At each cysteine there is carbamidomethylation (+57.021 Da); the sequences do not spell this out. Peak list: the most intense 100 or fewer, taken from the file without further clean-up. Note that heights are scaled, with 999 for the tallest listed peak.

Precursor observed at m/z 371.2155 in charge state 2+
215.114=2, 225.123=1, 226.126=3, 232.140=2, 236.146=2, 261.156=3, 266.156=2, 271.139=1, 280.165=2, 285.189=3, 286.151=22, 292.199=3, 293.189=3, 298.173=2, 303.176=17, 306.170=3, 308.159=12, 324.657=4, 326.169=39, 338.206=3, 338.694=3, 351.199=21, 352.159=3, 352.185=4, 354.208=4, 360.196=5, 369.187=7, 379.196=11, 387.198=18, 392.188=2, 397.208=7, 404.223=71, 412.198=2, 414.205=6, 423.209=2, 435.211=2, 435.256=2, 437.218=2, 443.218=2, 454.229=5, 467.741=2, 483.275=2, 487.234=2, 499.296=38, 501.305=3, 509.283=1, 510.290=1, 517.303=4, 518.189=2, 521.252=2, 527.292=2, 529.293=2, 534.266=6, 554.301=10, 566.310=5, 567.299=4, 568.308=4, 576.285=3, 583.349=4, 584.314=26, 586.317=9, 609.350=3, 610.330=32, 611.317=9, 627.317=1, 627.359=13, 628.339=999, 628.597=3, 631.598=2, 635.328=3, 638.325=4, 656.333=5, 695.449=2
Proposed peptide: not identified
Observed mass: 740.416 Da

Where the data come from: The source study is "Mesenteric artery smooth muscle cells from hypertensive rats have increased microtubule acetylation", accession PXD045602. Biological source: Rattus norvegicus. For digestion, trypsin was used. Run on timsTOF Pro. Peaks come from MaxQuant's processed lists, in which most multiply charged fragments are given as 1+.